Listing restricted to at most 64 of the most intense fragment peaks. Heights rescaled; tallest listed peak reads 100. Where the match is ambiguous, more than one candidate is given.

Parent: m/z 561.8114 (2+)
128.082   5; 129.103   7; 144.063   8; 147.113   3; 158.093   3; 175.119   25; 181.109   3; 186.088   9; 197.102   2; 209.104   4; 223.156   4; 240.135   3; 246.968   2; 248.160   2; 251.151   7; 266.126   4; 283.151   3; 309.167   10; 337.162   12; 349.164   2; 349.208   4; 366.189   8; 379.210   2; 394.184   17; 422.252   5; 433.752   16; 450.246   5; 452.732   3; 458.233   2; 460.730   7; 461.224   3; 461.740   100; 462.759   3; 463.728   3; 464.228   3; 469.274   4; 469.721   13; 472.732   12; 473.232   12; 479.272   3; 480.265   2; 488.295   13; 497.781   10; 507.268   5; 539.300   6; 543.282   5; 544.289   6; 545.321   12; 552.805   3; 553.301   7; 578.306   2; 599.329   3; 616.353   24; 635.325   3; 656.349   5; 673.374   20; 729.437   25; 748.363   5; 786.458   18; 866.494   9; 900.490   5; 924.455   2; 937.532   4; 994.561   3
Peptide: (cam)-AGAHLQGGAKR
Chance of being right: 0.85
Theoretical neutral mass: 1121.6054 Da
Precursor error: +2.5 ppm
Intensity explained: 38%
Backbone bonds with an ion: 7 of 10
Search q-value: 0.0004
Residues whose order the peaks leave open: G7-K10
Interpreted peaks: 175.119: y(1), 488.295: y(5), 616.353: y(6), 729.437: y(7), 866.494: y(8), 433.752: y(8)++, 937.532: y(9), 469.274: y(9)++, 994.561: y(10), 497.781: y(10)++, 186.088: b(2), 394.184: b(4), 507.268: b(5), 635.325: b(6), 599.329: y(6)-NH3, 158.093: a(2), 366.189: a(4), 479.272: a(5), 552.805: prec-H2O++, 553.301: prec-NH3++, 266.126: internal GAH, 379.210: internal HLQ, 450.246: internal AHLQ

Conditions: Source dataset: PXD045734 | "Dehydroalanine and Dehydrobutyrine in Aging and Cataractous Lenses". Species of origin: Homo sapiens. Sample details: material: lens fiber cells; extract: urea-insoluble fraction. Peptides were generated by digestion with trypsin. These are HCD spectra acquired on Q Exactive.